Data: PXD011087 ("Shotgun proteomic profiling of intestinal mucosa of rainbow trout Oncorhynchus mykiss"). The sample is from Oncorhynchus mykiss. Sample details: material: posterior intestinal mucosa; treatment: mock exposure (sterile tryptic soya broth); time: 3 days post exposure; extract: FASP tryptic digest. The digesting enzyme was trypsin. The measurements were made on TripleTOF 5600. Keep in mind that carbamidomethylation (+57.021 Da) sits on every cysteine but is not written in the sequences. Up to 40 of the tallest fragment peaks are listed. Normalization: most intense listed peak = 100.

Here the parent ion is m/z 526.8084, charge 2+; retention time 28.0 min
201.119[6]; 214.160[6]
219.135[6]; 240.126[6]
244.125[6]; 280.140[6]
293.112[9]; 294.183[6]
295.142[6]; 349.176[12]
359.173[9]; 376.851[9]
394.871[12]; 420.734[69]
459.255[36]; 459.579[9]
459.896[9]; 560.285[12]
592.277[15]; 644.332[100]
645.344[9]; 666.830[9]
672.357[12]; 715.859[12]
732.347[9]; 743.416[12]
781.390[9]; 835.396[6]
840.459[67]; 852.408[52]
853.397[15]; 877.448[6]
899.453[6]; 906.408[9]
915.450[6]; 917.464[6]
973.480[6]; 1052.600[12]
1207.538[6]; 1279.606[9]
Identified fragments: 459.255 = y4 | 644.332 = y6 | 743.416 = y7 | 840.459 = y8 | 420.734 = y8++
Likeliest peptide: VLPVGQPSQK
Est. probability: 90%
Other contenders: none
Chemical formula: C47H81N13O14
Calculated mass: 1051.6026 Da
Residues whose order the peaks leave open: V1-L2, G5-Q6, P7-K10